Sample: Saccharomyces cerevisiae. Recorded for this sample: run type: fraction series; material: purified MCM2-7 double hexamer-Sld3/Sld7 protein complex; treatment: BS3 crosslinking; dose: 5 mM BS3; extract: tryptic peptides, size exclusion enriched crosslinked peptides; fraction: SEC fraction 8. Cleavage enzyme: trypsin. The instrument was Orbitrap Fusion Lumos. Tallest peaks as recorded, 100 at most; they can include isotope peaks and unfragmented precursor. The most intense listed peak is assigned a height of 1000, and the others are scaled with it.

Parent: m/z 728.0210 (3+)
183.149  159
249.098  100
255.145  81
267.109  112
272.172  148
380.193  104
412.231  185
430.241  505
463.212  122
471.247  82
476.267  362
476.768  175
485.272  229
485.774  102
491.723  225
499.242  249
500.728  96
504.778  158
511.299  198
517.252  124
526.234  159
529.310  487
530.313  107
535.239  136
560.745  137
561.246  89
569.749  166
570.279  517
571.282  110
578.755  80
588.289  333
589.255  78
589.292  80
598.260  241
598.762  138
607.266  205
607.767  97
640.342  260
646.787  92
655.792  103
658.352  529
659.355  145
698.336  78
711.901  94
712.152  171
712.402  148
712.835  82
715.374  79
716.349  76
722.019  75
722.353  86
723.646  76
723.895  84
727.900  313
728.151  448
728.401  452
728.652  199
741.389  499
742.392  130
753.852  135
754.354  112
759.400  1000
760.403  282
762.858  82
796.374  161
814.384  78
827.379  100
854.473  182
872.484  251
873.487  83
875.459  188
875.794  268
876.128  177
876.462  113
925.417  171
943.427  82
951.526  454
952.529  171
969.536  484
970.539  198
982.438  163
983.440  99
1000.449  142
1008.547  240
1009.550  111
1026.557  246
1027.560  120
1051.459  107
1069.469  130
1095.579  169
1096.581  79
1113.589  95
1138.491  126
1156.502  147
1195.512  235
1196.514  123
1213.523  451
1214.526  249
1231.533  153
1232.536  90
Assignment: EHLHAPEEGS[Dehydrated]SGPLTEVGTPR
Probability: 0.80
Also possible: EHLHAPEEGSS[Dehydrated]GPLTEVGTPR (0.10)
These differ only in where the modification sits.
From protein: DNA replication licensing factor MCM3 (MCM3, P24279) | Location: 850-870
Annotated peaks for the first candidate:
- 249.098: b2-H2O
- 255.145: y2-NH3
- 267.109: b2
- 272.172: y2
- 380.193: b3
- 412.231: y4-H2O
- 430.241: y4
- 463.212: b8-H2O²⁺
- 476.267: y9-H2O²⁺
- 476.768: y9-H2O²⁺+i
- 485.272: y9²⁺
- 485.774: y9²⁺+i
- 491.723: b9-H2O²⁺
- 499.242: b4-H2O
- 500.728: b9²⁺
- 504.778: y10-H2O²⁺
- 511.299: y5-H2O
- 517.252: b4
- 526.234: b10-H2O²⁺
- 529.310: y5
- 530.313: y5+i
- 535.239: b10²⁺
- 569.749: b11-H2O²⁺
- 570.279: b5-H2O
- 571.282: b5-H2O+i
- 578.755: b11²⁺
- 588.289: b5
- 589.292: b5+i
- 598.260: b12-H2O²⁺
- 598.762: b12-H2O²⁺+i
- 607.266: b12²⁺
- 607.767: b12²⁺+i
- 640.342: y6-H2O
- 646.787: b13-H2O²⁺
- 655.792: b13²⁺
- 658.352: y6
- 659.355: y6+i
- 722.019: prec-H2O³⁺
- 722.353: prec-H2O³⁺+i
- 741.389: y7-H2O
- 742.392: y7-H2O+i
- 753.852: b15-H2O²⁺
- 754.354: b15-H2O²⁺+i
- 759.400: y7
- 760.403: y7+i
- 762.858: b15²⁺
- 796.374: b7-H2O
- 814.384: b7
- 827.379: b16²⁺
- 854.473: y8-H2O
- 872.484: y8
- 873.487: y8+i
- 925.417: b8-H2O
- 943.427: b8
- 951.526: y9-H2O
- 952.529: y9-H2O+i
- 969.536: y9
- 970.539: y9+i
- 982.438: b9-H2O
- 983.440: b9-H2O+i
- 1000.449: b9
- 1008.547: y10-H2O
- 1009.550: y10-H2O+i
- 1026.557: y10
- 1027.560: y10+i
- 1051.459: b10-H2O
- 1069.469: b10
- 1095.579: y11-H2O
- 1096.581: y11-H2O+i
- 1113.589: y11
- 1138.491: b11-H2O
- 1156.502: b11
- 1195.512: b12-H2O
- 1196.514: b12-H2O+i
- 1213.523: b12
- 1214.526: b12+i